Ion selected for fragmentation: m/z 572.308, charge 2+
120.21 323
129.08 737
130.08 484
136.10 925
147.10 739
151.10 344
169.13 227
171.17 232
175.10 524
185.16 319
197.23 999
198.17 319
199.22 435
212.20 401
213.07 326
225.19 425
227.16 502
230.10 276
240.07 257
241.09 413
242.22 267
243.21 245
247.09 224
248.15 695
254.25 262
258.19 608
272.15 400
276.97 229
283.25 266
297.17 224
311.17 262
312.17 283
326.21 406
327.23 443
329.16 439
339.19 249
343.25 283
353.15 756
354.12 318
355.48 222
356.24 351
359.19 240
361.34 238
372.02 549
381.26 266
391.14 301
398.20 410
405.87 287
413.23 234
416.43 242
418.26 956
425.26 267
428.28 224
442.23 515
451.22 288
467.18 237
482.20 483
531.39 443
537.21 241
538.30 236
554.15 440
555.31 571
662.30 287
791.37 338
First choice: [Ammonia-loss]-QIQEMLGLTK (99%)
Chemical formula: C50H86N12O16S
Matched intensity: 27%
Backbone bonds with an ion: 8 of 9
Taxon: Mus musculus
Observed mass: 1142.601 Da
Annotation: y1-H2O at 129.08; y1 at 147.10; b2 at 225.19; y2-H2O at 230.10; y2 at 248.15; y3-H2O at 343.25; b3 at 353.15; y3 at 361.34; y4 at 418.26; b4 at 482.20; y5 at 531.39; y6 at 662.30; y7 at 791.37

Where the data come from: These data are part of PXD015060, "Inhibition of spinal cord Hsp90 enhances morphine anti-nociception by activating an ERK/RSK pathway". In terms of species, the sample is from Mus musculus. Experimental condition: material: spinal cord lysate; extract: SDS-PAGE gel slice, in-gel trypsin digest. Which instrument? Orbitrap Fusion Lumos. MS2 resolution: low (0.5 m/z tolerance).